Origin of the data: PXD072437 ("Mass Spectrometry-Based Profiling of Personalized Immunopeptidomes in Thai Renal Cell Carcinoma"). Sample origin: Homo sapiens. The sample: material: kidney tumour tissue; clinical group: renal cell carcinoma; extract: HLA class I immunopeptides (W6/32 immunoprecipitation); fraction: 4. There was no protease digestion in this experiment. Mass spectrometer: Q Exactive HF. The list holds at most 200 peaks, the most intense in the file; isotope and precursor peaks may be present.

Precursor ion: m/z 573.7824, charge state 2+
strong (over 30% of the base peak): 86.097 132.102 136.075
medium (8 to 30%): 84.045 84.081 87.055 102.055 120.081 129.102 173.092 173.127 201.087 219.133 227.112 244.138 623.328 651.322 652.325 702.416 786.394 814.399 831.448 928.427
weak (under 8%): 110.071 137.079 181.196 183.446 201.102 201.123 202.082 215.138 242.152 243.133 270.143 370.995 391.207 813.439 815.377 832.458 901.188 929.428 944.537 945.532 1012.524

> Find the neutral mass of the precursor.
That works out to 1145.550 Da: (m/z − 1.00728) × 2.

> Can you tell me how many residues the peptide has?
9 residues.

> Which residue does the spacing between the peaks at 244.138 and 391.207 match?
The gap equals 147.069 and corresponds to phenylalanine (F), which has a residue mass of 147.068.

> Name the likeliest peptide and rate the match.
SRFPYYNSL (confidence 99%)

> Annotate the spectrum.
86.097 (immonium L/I) | 87.055 (immonium N) | 120.081 (immonium F) | 132.102 (y1) | 136.075 (immonium Y) | 137.079 (immonium Y M+1) | 201.123 (y2-H2O) | 202.082 (internal NS) | 219.133 (y2) | 227.112 (b2-NH3) | 244.138 (b2) | 391.207 (b3) | 623.328 (a5) | 651.322 (b5) | 652.325 (b5 M+1) | 928.427 (b7) | 929.428 (b7 M+1)

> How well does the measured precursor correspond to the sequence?
We calculate m/z 573.7826, so the error is -0.3 ppm.

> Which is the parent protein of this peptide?
DENN domain-containing protein 3 (DENND3, A2RUS2), residues 114 to 122.

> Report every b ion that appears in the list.
b2, b3, b5 and b7.